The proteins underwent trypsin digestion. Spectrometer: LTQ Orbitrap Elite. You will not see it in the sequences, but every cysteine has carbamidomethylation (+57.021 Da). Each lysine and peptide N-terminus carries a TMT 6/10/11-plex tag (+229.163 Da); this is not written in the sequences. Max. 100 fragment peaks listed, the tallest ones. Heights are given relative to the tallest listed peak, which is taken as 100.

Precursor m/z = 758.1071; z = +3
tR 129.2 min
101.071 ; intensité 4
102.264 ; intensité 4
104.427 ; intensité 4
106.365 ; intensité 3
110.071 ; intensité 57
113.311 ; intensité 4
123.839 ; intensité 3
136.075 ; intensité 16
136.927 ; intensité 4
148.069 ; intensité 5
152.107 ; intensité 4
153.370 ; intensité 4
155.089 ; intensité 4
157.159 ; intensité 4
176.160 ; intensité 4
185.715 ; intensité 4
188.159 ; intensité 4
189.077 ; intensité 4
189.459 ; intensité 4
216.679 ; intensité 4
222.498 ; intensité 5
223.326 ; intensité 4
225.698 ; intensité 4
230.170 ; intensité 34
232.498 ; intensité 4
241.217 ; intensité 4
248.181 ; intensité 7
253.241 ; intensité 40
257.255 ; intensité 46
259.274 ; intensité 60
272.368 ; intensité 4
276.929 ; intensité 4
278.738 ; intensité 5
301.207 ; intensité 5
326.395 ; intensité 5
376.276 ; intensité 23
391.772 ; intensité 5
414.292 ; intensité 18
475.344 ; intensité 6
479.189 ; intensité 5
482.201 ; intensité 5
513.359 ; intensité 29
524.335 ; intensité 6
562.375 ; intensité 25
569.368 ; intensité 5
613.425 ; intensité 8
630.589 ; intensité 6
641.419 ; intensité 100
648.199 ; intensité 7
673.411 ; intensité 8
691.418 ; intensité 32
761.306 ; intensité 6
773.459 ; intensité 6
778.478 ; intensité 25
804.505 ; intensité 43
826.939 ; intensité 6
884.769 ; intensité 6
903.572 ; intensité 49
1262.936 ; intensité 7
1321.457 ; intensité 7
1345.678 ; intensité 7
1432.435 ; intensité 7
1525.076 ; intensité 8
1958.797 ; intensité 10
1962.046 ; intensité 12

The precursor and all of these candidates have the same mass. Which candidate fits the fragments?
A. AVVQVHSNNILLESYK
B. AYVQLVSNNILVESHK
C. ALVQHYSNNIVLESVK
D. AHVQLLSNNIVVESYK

Option C. Series b and y, matched ions: 2 for A, 2 for B, 11 for C and 3 for D.

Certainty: 99%
What each peak is:
- imm Q, 101.071
- imm H, 110.071
- imm Y, 136.075
- cleaved tag, 230.170
- b1, 301.207
- y1, 376.276
- b2, 414.292
- y2, 475.344
- internal-YSNN, 479.189
- b3, 513.359
- y3, 562.375
- a4, 613.425
- b4, 641.419
- y4-H2O, 673.411
- y4, 691.418
- b5, 778.478
- y5, 804.505
- y6, 903.572